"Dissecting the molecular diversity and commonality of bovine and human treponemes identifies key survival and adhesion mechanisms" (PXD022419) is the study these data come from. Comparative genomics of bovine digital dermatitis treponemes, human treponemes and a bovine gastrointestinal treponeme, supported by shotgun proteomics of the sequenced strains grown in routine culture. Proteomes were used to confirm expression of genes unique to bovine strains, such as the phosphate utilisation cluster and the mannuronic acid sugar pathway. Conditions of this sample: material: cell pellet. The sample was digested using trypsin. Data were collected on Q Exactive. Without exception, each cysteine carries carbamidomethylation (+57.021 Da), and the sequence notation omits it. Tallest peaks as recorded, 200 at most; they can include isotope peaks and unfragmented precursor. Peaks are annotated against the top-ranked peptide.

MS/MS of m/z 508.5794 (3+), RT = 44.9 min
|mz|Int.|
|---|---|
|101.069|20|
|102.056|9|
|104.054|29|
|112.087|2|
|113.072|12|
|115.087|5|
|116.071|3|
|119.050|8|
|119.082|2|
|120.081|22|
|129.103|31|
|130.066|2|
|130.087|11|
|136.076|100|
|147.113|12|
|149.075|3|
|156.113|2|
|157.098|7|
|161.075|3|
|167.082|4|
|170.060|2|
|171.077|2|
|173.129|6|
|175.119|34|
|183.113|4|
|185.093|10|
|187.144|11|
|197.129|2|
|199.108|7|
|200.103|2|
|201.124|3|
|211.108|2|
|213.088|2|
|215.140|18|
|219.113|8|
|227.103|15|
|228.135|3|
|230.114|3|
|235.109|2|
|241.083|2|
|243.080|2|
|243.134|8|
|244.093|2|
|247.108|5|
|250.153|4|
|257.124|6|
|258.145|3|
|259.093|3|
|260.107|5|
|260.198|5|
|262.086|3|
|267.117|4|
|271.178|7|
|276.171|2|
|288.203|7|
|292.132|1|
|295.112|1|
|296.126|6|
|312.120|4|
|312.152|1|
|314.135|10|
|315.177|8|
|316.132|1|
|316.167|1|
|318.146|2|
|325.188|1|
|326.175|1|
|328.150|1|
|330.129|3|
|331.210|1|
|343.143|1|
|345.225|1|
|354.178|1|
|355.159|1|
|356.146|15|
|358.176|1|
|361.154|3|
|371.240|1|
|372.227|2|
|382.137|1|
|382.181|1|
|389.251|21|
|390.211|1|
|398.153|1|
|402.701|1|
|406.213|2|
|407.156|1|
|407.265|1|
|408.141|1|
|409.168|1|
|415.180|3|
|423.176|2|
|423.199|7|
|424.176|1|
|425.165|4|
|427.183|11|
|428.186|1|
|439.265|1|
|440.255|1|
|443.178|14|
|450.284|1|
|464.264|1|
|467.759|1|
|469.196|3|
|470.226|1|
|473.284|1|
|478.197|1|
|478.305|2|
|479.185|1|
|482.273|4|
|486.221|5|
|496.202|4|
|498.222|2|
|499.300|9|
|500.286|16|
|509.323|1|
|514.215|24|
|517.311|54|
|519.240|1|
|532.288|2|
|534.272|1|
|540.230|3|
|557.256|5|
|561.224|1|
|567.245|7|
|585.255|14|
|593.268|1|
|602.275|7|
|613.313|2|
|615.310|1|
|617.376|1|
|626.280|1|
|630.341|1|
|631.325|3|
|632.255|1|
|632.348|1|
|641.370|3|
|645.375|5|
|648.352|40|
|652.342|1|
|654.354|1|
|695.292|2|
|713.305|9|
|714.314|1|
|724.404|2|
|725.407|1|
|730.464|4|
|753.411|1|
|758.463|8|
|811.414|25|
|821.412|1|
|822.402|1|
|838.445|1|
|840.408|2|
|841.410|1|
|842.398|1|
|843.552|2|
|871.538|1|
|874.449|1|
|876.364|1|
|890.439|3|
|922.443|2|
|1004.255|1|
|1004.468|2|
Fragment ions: y(1) +R 175.119 | y(2) +I 288.203 | y(3) +T 389.251 | y(4) +Q 517.311 | y(5) +M 648.352 | y(6) +Y 811.414 | y(6)++ 406.213 | b(2) +SP 185.093 | b(3) +E 314.135 | b(4) +E 443.178 | b(5) +A 514.215 | b(6) +A 585.255 | b(7) +Q 713.305 | y(2)-NH3 271.178 | y(3)-H2O 371.240 | y(3)-NH3 372.227 | y(4)-H2O 499.300 | y(4)-NH3 500.286 | y(4)-H2O++ 250.153 | y(5)-H2O 630.341 | y(5)-NH3 631.325 | y(5)-NH3++ 316.167 | y(7)-NH3 922.443 | b(2)-H2O 167.082 | b(3)-H2O 296.126 | b(4)-H2O 425.165 | b(5)-H2O 496.202 | b(6)-H2O 567.245 | a(2) 157.098 | a(4) 415.180 | a(5) 486.221 | a(6) 557.256 | internal-TI-CO 187.144 | internal-TI-H2O 197.129 | internal-PE-CO 199.108 | internal-AQ 200.103 | internal-TI 215.140 | internal-PE 227.103 | internal-QT 230.114 | internal-EE-H2O 241.083 | internal-EE 259.093 | internal-MQ 260.107 | internal-YM-CO 267.117 | internal-QY 292.132 | internal-YM 295.112 | internal-EEA-H2O 312.120 | internal-EEA 330.129 | internal-MQT-H2O 343.143 | internal-PEE 356.146 | internal-MQT 361.154 | internal-PEEA 427.183 | internal-PEEAA 498.222 | internal-PEEAAQ 626.280 | imm(E) 102.056 | imm(M) 104.054 | imm(R-NH3) 112.087 | imm(Y) 136.076 | internal-PEEA isotope 428.186 | b(7) isotope 714.314
ID: SPEEAAQYMQTIR
Conf.: very strong, 99%
Error: +5.1 ppm | Source protein: Aspartyl/glutamyl-tRNA(Asn/Gln) amidotransferase subunit B (gatB, A0AA87TEE4) | Residues the ladder does not order: S1-P2